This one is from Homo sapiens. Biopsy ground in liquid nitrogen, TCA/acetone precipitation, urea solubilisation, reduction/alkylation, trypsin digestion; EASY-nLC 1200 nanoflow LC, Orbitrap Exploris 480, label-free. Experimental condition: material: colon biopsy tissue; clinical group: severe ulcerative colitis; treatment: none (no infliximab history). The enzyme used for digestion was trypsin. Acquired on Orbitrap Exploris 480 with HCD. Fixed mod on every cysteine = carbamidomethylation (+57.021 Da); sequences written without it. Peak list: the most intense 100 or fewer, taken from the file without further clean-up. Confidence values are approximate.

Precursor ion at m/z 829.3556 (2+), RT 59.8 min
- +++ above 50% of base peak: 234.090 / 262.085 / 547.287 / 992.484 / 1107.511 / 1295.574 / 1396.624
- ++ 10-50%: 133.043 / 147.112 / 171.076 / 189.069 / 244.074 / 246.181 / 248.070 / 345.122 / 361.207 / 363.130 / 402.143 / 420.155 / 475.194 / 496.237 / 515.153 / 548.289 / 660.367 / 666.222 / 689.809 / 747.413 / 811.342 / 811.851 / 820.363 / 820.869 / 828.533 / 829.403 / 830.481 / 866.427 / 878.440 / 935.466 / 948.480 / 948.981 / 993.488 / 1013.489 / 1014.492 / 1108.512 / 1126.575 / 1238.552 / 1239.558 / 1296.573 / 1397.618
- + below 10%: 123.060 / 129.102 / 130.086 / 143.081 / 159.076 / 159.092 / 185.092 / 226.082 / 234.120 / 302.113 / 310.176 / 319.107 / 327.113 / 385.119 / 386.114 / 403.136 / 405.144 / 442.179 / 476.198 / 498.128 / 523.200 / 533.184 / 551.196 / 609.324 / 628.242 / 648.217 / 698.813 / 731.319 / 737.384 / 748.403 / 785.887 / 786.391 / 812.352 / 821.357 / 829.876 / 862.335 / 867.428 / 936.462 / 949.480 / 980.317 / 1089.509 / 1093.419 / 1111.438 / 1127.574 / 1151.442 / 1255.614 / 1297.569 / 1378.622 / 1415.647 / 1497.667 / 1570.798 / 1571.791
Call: CTTGMDGGMSIWDVK
ID confidence: 0.99
Not ruled out: -
Modified residues: only the fixed ones | Formula: C68H108N18O24S3 | Error: +1.2 ppm | Matched intensity: 68% | Backbone bonds with an ion: 14 of 14 | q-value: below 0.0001 | Source protein: Actin-related protein 2/3 complex subunit 1B (ARPC1B, O15143) | Species: Homo sapiens | Observed mass: 1656.697 Da | Order taken from the database: none
Peak assignments: 147.112 y1 | 246.181 y2 | 361.207 y3 | 547.287 y4 | 660.367 y5 | 747.413 y6 | 878.440 y7 | 935.466 y8 | 992.484 y9 | 1107.511 y10 | 1238.552 y11 | 1295.574 y12 | 1396.624 y13 | 698.813 y13^2 | 1497.667 y14 | 262.085 b2 | 363.130 b3 | 420.155 b4 | 551.196 b5 | 666.222 b6 | 129.102 y1-H2O | 130.086 y1-NH3 | 1089.509 y10-H2O | 1378.622 y13-H2O | 689.809 y13-H2O^2 | 244.074 b2-H2O | 345.122 b3-H2O | 402.143 b4-H2O | 533.184 b5-H2O | 648.217 b6-H2O | 980.317 b10-H2O | 1093.419 b11-H2O | 133.043 a1 | 234.090 a2 | 523.200 a5 | 159.076 internal TG | 189.069 internal GM | 302.113 internal WD | 405.144 internal TGMD | 159.092 W immonium | 548.289 y4 M+1 | 936.462 y8 M+1 | 993.488 y9 M+1 | 1108.512 y10 M+1 | 1239.558 y11 M+1 | 1296.573 y12 M+1 | 1297.569 y12 M+2 | 1397.618 y13 M+1